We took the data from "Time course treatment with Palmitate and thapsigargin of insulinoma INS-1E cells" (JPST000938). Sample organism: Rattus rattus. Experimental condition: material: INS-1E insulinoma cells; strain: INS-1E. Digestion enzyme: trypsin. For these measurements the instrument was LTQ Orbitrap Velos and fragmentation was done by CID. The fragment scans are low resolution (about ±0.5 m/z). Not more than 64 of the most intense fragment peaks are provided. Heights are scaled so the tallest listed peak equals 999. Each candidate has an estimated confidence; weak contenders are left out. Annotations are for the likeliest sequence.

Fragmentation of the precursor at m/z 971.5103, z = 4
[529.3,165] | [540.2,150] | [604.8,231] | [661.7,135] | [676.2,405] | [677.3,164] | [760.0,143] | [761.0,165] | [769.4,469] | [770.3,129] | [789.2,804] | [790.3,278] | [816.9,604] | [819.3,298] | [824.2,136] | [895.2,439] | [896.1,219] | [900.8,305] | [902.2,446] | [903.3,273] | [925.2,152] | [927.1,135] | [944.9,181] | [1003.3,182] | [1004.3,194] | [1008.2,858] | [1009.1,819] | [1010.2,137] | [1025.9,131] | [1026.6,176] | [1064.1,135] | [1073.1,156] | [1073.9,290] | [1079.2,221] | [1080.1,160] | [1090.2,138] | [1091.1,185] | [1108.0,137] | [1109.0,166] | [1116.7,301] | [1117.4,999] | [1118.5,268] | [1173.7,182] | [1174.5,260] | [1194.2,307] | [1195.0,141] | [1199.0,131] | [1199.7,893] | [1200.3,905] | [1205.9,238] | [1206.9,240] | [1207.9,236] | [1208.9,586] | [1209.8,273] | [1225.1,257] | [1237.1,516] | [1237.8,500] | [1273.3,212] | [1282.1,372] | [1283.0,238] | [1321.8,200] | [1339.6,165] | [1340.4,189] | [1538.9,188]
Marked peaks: 529.3 = y4, 676.2 = y5 +M(ox), 789.2 = y6 +I, 902.2 = y7 +L, 1003.3 = y8 +T, 819.3 = y11^2 +K(itraq8)DS, 900.8 = y12^2 +Y, 1073.9 = y15^2 +EES, 1117.4 = y16^2 +S, 1173.7 = y17^2 +L, 1282.1 = y19^2 +DT, 824.2 = b5, 895.2 = b6 +A, 1008.2 = b7 +I, 1079.2 = b8 +A, 1339.6 = b19^2, 677.3 = y5+i, 790.3 = y6+i, 896.1 = b6+i, 903.3 = y7+i, 1080.1 = b8+i
Candidates:
- (itraq8)-AAFDDAIAELDTLSEESYK(itraq8)DSTLIM(ox)QLLR	very high
Formula: C156[13C]14H276N40[15N]2O58S | Calculated mass: 3882.0070 Da | Error: +1.3 ppm | Bonds covered: 16 of 28 | Protein match: 14-3-3 protein epsilon (Ywhae, P62260) | Residues: 197-225 | Residues the ladder does not order: A1-D5, E9-L10, D11-T12, E15-S17, D20-S21, Q26-R29